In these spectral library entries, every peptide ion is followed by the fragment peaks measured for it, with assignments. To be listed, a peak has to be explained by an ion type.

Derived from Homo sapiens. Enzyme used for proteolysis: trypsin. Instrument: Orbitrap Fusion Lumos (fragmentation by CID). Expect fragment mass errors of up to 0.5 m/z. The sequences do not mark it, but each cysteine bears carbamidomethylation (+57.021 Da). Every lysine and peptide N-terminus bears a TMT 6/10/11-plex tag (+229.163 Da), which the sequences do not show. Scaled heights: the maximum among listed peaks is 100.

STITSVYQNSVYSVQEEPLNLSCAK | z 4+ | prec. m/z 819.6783
- 1292.64 = 15 = b10-H2O
- 1131.60 = 9 = y8
- 1008.76 = 16 = b16^2
- 983.74 = 15 = y15^2
- 944.24 = 10 = b15^2
- 934.29 = 100 = y14^2
- 921.60 = 9 = y6
- 871.17 = 47 = b14-H2O^2
- 852.72 = 26 = y13^2
- 807.41 = 15 = y5
- 786.82 = 10 = b12^2
- 759.60 = 38 = y11^2
- 719.35 = 13 = b5
- 694.35 = 50 = y4
- 656.11 = 37 = b10^2
- 631.10 = 17 = y9^2
- 608.31 = 13 = y3 M+1
- 607.32 = 34 = y3
- 566.57 = 41 = y8^2
- 531.31 = 9 = b3
- 447.26 = 33 = y2
- 376.25 = 25 = y1
How sure: 99%

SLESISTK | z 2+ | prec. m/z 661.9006
- 1006.61 = 22 = y7
- 929.51 = 8 = b7-H2O
- 893.49 = 30 = y6
- 846.39 = 17 = b6
- 764.44 = 70 = y5
- 759.44 = 29 = b5
- 741.32 = 12 = b5-H2O
- 731.44 = 11 = a5
- 677.46 = 18 = y4
- 652.95 = 80 = parent-H2O^2
- 647.34 = 14 = b4 M+1
- 646.25 = 100 = b4
- 564.33 = 59 = y3
- 559.25 = 70 = b3
- 546.28 = 9 = y3-H2O
- 531.25 = 11 = a3
- 477.29 = 18 = y2
- 430.28 = 18 = b2
- 402.24 = 8 = a2
- 376.21 = 35 = y1
- 317.20 = 17 = b1
How sure: 99%